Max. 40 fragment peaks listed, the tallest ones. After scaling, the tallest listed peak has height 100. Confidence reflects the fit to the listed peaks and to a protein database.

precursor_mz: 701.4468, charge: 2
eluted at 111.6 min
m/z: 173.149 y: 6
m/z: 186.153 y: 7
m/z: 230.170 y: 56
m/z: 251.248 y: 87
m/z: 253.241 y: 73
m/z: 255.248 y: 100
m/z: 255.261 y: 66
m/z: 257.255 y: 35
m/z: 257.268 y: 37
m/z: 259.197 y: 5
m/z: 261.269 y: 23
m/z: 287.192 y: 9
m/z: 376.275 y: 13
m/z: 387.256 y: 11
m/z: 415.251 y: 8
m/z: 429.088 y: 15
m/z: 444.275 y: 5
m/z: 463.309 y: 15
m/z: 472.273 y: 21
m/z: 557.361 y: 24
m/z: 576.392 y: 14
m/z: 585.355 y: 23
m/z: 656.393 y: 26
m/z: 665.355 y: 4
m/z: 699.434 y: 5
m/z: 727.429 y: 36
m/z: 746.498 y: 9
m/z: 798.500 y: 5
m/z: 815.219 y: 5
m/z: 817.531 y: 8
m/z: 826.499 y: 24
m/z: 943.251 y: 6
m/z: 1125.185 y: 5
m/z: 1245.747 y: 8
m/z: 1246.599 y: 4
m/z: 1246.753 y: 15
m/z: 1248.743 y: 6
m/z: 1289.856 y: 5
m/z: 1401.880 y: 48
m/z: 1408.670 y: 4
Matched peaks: 230.170 is cleaved tag | 259.197 is a1+ | 287.192 is b1+ | 376.275 is y1+ | 387.256 is a2+ | 415.251 is b2+ | 444.275 is a3+ | 463.309 is y2+ | 472.273 is b3+ | 557.361 is a4+ | 576.392 is y3+ | 585.355 is b4+ | 656.393 is b5+ | 699.434 is a6+ | 727.429 is b6+ | 746.498 is y5+ | 798.500 is a7+ | 817.531 is y6+ | 826.499 is b7+ | 1401.880 is prec+
Candidate: [TMT6plex]-GQGIAAVLSK[TMT6plex] (confidence 99%)
Calculated monoisotopic mass: 1400.8757 Da | Share of listed intensity explained: 42% | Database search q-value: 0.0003 | Protein: Protein NATD1 (A0A3Q2G7Z1) | Residues: 82-91 | Taxon: Cyprinodon variegatus | Measured neutral mass: 1400.879 Da

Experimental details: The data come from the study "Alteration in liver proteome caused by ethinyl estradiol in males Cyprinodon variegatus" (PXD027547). The sample was taken from Cyprinodon variegatus. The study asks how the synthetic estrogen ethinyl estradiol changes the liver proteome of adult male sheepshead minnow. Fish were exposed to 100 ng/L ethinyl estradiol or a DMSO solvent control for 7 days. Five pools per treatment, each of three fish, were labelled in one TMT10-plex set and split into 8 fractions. The digest was prepared with trypsin. The mass spectrometer used for acquisition was LTQ Orbitrap Elite.